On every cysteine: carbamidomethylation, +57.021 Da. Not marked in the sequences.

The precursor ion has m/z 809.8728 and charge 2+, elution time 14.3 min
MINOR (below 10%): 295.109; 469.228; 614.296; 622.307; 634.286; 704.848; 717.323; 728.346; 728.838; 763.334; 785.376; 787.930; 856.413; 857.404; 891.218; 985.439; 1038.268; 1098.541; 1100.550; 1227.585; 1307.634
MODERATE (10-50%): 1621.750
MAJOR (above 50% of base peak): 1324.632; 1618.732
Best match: YMPELEAYFHYR 99%
Mods: none; Formula: C77H103N17O20S; Precursor error: +1.5 ppm; Explained intensity: 86%; From protein: Oligoribonuclease (orn, Q8XDP0); Position in protein: 119-130; Organism: Escherichia coli; Observed mass: 1617.731 Da; Order taken from the database: F9-R12
Assigned peaks: y4+ at 622.307; y5+ at 785.376; y6+ at 856.413; y8+ at 1098.541; y9+ at 1227.585; y9++ at 614.296; y10+ at 1324.632; y11++ at 728.346; b2+ at 295.109; b5+ at 634.286; b6+ at 763.334; p+ at 1618.732; internal PELE at 469.228

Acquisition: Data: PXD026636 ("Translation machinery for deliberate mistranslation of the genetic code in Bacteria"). The sample comes from Escherichia coli. The sample: material: affinity-purified GFP-mCherry reporter protein; extract: trypsin and chymotrypsin digest. Digestion protease: trypsin. Tandem mass spectra were obtained on timsTOF Pro.